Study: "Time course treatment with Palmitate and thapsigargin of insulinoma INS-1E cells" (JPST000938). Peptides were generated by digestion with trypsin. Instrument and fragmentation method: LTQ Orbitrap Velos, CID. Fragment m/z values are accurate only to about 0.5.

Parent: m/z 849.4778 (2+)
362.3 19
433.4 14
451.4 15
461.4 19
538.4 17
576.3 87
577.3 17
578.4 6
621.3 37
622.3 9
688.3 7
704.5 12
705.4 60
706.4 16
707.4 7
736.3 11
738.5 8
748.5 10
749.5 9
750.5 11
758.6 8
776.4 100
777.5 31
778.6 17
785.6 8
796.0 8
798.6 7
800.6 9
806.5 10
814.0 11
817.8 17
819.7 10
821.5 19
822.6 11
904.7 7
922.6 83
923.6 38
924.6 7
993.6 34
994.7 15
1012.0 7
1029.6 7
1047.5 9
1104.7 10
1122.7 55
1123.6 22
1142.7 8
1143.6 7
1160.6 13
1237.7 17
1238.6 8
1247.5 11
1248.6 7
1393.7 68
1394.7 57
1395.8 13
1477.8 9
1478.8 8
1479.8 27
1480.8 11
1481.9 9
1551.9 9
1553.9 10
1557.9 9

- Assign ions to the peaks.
  y1 (451.4) | y2 (538.4) | y4 (738.5) | y6 (922.6) | y7 (993.6) | y8 (1122.7) | y9 (1237.7) | b1 (362.3) | b2 (461.4) | b3 (576.3) | b4 (705.4) | b5 (776.4) | b8 (1047.5) | b9 (1160.6) | y6-H2O (904.7) | y8-H2O (1104.7) | b4-NH3 (688.3) | b8-H2O (1029.6) | b9-H2O (1142.7) | a2 or y1-H2O (433.4) | b3 13C (577.3) | b4 13C (706.4) | b5 13C (777.5) | y6 13C (923.6) | y7 13C (994.7) | y8 13C (1123.6) | b9-H2O 13C (1143.6) | y9 13C (1238.6)

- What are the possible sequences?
  * [+304.2054]-GVDEAPSSISK[+304.2054] (confidence 99%)

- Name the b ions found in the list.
  b1, b2, b3, b4, b5, b8 and b9.

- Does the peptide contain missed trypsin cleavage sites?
  No missed sites.

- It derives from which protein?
  Snf2-related CREBBP activator protein (Srcap, A0A8I5ZYJ1, Rattus norvegicus), residues 2920 to 2930; number of other genes with the same peptide: 1.